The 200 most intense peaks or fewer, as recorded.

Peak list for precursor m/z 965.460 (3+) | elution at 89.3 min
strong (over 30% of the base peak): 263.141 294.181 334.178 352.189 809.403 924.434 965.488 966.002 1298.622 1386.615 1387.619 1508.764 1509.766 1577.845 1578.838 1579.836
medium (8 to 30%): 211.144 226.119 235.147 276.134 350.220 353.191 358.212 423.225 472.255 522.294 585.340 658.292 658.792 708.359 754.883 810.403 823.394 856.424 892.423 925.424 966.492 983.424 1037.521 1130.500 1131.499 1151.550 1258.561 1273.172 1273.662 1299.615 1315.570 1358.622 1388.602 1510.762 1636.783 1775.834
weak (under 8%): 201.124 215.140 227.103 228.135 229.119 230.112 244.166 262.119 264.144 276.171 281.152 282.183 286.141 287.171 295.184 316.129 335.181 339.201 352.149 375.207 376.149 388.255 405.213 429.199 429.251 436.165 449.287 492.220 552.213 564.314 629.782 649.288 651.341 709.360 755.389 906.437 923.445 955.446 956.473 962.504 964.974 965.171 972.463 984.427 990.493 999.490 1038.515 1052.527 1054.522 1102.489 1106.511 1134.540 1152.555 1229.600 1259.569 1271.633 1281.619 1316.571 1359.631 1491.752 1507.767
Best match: VLHVDSGDC(+57.02)FQGAPIFNLN(+0.98)TGEVEFK (99%)
Mods: carbamidomethylation on C9 and deamidation on N19; Molecular formula: C129H192N32O42S; Theoretical neutral mass: 2893.3593 Da; Backbone bonds with an ion: 19 of 25; Protein's organism: Myxococcus xanthus; Neutral mass: 2893.358 Da
Assignments: 201.124 is LN(+0.98)-CO internal, 211.144 is PI internal, 226.119 is GAP internal, 228.135 is NL internal, 229.119 is LN(+0.98) internal, 262.119 is FN internal, 276.134 is FQ internal, 276.171 is y2-H2O, 282.183 is API internal, 286.141 is GEV internal, 294.181 is y2, 295.184 is y2 M+1, 339.201 is GAPI internal, 350.220 is b3, 358.212 is PIF internal, 405.213 is y7++, 423.225 is y3, 429.251 is APIF internal, 436.165 is C(+57.02)FQ internal, 449.287 is b4, 472.255 is PIFN internal, 492.220 is b9++, 522.294 is y4, 564.314 is b5, 585.340 is PIFNL internal, 629.782 is b11++, 649.288 is b12-H2O++, 651.341 is b6, 658.292 is b12++, 658.792 is b12++ M+1, 708.359 is b7, 709.360 is b7 M+1, 754.883 is y13++, 755.389 is y13++ M+1, 809.403 is y7, 810.403 is y7 M+1, 823.394 is b8, 906.437 is y8-H2O, 924.434 is y8, 956.473 is y17++, 983.424 is b9, 984.427 is b9 M+1, 1037.521 is y9, 1038.515 is y9 M+1, 1130.500 is b10, 1131.499 is b10 M+1, 1134.540 is y10-NH3, 1151.550 is y10, 1152.555 is y10 M+1, 1258.561 is b11, 1259.569 is b11 M+1, 1281.619 is y11-NH3, 1298.622 is y11, 1299.615 is y11 M+1, 1315.570 is b12, 1316.571 is b12 M+1, 1358.622 is a13, 1359.631 is a13 M+1, 1386.615 is b13, 1387.619 is b13 M+1, 1491.752 is y13-NH3, 1508.764 is y13, 1509.766 is y13 M+1, 1510.762 is y13 M+2

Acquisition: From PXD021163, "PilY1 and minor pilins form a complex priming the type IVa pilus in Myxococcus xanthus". The sample originates from Myxococcus xanthus DK 1622. Experimental condition: strain: DK1622 derivative. Peptides were generated by digestion with trypsin. The data come from Q Exactive.